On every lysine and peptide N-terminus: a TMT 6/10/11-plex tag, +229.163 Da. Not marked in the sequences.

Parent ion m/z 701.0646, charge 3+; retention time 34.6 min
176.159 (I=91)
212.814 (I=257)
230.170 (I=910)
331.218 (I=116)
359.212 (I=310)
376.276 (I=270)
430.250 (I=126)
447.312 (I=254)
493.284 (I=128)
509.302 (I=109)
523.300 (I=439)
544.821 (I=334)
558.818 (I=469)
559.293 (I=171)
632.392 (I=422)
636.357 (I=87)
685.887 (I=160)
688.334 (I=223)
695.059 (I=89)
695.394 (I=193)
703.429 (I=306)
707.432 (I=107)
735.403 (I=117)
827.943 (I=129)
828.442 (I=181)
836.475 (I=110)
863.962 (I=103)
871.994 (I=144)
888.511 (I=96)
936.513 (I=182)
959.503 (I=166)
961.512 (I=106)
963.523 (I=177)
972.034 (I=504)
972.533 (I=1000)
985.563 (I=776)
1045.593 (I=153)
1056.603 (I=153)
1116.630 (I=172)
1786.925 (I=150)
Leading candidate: EAEEKAPGQAGQAK 99%
PTMs: only the fixed ones
Matched intensity: 66%
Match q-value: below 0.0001
From protein: Myosin light chain kinase 2, skeletal/cardiac muscle (MYLK2, A0A3Q2HGJ6)
Position in protein: 512-525
Species: Equus caballus
Precursor neutral mass: 2100.172 Da
Matched peaks: 376.276 -> y1 | 447.312 -> y2 | 632.392 -> y4 | 703.429 -> y5 | 888.511 -> y7 | 985.563 -> y8 | 493.284 -> y8(2+) | 1056.603 -> y9 | 707.432 -> y10(2+) | 836.475 -> y12(2+) | 871.994 -> y13(2+) | 359.212 -> b1 | 430.250 -> b2 | 559.293 -> b3 | 688.334 -> b4 | 1045.593 -> b5 | 523.300 -> b5(2+) | 1116.630 -> b6 | 558.818 -> b6(2+) | 735.403 -> b10(2+) | 827.943 -> b12(2+) | 331.218 -> a1 | 695.059 -> parent-H2O(3+) | 695.394 -> parent-NH3(3+) | 230.170 -> intact tag | 828.442 -> b12(2+) 13C

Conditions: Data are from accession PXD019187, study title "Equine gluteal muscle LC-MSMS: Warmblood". Organism(s): Equus caballus. Recorded for this sample: strain: Warmblood; material: gluteus medius muscle; mixed groups: myofibrillar myopathy and control horses in one TMT10 set; extract: RIPA buffer protein extract, tryptic peptides. Proteins were subjected to digestion with trypsin. Instrument used: Q Exactive HF.